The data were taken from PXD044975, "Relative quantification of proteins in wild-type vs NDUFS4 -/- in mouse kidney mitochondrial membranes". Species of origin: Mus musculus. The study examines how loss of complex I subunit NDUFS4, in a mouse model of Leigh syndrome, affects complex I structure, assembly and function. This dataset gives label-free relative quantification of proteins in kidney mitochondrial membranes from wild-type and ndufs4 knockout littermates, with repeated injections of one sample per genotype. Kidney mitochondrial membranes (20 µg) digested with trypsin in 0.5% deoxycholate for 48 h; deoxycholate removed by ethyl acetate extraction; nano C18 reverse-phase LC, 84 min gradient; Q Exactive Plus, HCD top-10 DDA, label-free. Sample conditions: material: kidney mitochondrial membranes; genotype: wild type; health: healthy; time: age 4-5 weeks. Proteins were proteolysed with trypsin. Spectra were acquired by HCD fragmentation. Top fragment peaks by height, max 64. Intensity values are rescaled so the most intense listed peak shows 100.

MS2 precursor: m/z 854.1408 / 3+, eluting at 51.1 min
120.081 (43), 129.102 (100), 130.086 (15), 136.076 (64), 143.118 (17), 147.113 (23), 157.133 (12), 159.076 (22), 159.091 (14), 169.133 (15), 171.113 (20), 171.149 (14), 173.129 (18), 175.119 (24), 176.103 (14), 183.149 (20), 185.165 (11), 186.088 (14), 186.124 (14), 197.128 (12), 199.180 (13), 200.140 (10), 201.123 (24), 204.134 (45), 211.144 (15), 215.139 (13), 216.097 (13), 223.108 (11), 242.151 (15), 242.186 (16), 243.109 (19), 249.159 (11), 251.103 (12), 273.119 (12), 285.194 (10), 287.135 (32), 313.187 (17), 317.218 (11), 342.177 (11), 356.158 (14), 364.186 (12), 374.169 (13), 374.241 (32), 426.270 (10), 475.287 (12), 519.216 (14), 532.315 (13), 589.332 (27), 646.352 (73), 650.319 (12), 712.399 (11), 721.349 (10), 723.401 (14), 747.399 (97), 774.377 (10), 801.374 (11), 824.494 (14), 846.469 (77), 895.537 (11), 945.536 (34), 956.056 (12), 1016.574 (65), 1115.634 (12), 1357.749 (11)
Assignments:
147.113: y1
204.134: y2
317.218: y3
374.241: y4
475.287: y5
532.315: y6
589.332: y7
646.352: y8
747.399: y9
846.469: y10
945.536: y11
1016.574: y12
1115.634: y13
1357.749: y15
956.056: y21++
159.076: b2
287.135: b3
374.169: b4
650.319: b6
721.349: b7
129.102: y1-H2O
130.086: y1-NH3
186.124: y2-H2O
356.158: b4-H2O
519.216: b5-H2O
774.377: b8-H2O
143.118: int(GL-CO)
171.113: int(GL)
173.129: int(VT-CO)
186.088: int(GQ)
201.123: int(VT)
216.097: int(QS)
223.108: int(SY-CO)
242.151: int(AGL)
242.186: int(LK)
243.109: int(NQ)
251.103: int(SY)
273.119: int(GQS)
313.187: int(LAAG)
342.177: int(NQV)
364.186: int(SYL)
136.076: imm. Y
Putative peptide: TGQSYLAAGLLKNQVAVVTGGGTGIGK
Estimated confidence: 99%
Chemical formula: C112H190N32O36
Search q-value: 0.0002
Protein's organism: Mus musculus
Order taken from the database: T1-G2, Y5-L6, A8-K12, N13-Q14